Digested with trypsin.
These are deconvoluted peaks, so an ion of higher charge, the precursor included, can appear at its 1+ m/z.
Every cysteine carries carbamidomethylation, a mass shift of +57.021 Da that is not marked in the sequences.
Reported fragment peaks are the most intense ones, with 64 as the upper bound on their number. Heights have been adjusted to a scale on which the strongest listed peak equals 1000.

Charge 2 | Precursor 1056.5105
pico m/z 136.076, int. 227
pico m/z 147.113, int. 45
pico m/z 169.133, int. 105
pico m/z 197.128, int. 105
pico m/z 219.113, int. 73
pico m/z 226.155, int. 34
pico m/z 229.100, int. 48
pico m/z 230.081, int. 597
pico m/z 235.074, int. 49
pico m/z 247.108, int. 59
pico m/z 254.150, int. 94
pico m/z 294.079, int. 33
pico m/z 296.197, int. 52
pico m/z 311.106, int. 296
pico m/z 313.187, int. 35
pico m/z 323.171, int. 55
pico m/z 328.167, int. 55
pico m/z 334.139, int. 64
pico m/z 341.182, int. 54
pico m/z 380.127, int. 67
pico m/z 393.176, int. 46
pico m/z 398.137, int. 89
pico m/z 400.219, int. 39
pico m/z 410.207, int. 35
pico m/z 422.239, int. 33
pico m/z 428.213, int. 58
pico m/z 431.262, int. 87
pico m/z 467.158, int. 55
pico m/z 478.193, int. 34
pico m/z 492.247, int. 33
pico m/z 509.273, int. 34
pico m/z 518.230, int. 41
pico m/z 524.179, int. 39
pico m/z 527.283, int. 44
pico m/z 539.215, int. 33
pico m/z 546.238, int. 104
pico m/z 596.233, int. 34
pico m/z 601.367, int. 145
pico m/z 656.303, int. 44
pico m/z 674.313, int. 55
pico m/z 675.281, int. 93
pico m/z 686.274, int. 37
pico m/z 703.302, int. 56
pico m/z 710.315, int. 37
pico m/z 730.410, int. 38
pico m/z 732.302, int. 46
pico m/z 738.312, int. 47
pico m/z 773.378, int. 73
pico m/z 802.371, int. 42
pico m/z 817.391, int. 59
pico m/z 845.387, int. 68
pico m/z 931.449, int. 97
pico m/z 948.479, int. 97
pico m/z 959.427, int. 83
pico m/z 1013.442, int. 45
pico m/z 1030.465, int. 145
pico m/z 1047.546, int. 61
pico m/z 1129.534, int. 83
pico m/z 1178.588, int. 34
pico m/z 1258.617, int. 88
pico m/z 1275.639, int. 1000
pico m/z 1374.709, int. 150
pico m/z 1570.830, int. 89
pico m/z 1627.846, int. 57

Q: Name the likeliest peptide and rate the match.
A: YM(+15.99)SSGPVVPMVW(+31.99)EGLNAVK
Confidence in the match: 0.90

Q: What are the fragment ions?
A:
immonium Y	136.076
y1	147.113
internal PV-CO	169.133
internal PV	197.128
internal PM	229.100
internal M(+15.99)S	235.074
b2-CH4SO	247.108
internal GPV	254.150
internal PVV	296.197
b2	311.106
internal VPM	328.167
b3-CH4SO	334.139
internal SGPV	341.182
b3-H2O	380.127
b3	398.137
y4	431.262
b4-H2O	467.158
b5-CH4SO	478.193
internal W(+31.99)EGL	518.230
b5-H2O	524.179
internal PMVW(+31.99)	546.238
y6	601.367
b7-CH4SO	674.313
internal PMVW(+31.99)E	675.281
a7	710.315
y7	730.410
internal PMVW(+31.99)EG	732.302
b7	738.312
b8-CH4SO	773.378
y8-NH3	931.449
y8	948.479
y9	1047.546
y10	1178.588
y11-NH3	1258.617
y11	1275.639
y12	1374.709
y14	1570.830
y15	1627.846

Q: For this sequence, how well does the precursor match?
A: Taking 1056.5107 as the calculated m/z, the error equals -0.1 ppm.

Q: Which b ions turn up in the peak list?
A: b2, b3 and b7.

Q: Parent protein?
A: Nucleoside diphosphate kinase (LOC118262857, A0A9R0CV83, Spodoptera frugiperda), residues 91 to 109 (not unique: other genes encoding it, 2).

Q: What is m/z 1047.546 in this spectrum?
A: The annotation at m/z 1047.546 is y9, which stands for the last 9 residues (VWEGLNAVK), charge 1+.